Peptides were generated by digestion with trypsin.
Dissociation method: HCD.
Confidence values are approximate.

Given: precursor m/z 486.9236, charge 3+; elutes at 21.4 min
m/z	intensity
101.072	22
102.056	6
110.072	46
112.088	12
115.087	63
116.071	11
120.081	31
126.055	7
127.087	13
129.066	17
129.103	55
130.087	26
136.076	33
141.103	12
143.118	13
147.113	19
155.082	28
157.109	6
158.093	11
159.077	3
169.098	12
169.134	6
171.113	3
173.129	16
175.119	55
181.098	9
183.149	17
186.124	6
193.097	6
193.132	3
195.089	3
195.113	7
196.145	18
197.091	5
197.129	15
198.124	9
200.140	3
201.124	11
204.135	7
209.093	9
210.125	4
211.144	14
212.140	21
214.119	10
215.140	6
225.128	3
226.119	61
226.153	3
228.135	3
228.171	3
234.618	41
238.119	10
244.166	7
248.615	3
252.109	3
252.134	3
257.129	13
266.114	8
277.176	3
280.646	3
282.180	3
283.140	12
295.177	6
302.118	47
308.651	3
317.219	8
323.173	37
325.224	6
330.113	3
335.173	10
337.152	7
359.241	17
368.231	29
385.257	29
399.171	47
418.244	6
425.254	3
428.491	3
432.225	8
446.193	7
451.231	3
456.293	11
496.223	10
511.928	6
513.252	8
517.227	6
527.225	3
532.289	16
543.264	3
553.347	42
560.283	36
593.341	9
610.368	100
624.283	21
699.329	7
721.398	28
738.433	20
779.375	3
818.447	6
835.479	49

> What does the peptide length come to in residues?
Length: 14 residues.

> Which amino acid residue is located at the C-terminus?
Arginine [R].

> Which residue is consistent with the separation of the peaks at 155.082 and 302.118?
With a residue mass of 147.035, methionine (M) with oxidation matches the gap of 147.036.

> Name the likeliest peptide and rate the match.
PGM(ox)PPQPQGPAPLR - 99%

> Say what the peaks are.
immonium Q 101.072
immonium R-NH3 112.088
a2 127.087
b2 155.082
y1-H2O 157.109
y1-NH3 158.093
y1 175.119
y3++ 193.132
int. GPA 226.119
b3-CH4SO 238.119
y5++ 277.176
int. APL 282.180
int. PQG 283.140
b3 302.118
int. PPQ 323.173
b4-CH4SO 335.173
y3-NH3 368.231
y3 385.257
b4 399.171
y8++ 418.244
b5-CH4SO 432.225
int. PQPQ 451.231
y4 456.293
b5 496.223
y5 553.347
b6-CH4SO 560.283
y6-NH3 593.341
y6 610.368
b6 624.283
y7-NH3 721.398
y7 738.433
y8-NH3 818.447
y8 835.479

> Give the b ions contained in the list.
b2, b3, b4, b5 and b6.

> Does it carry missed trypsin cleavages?
None present.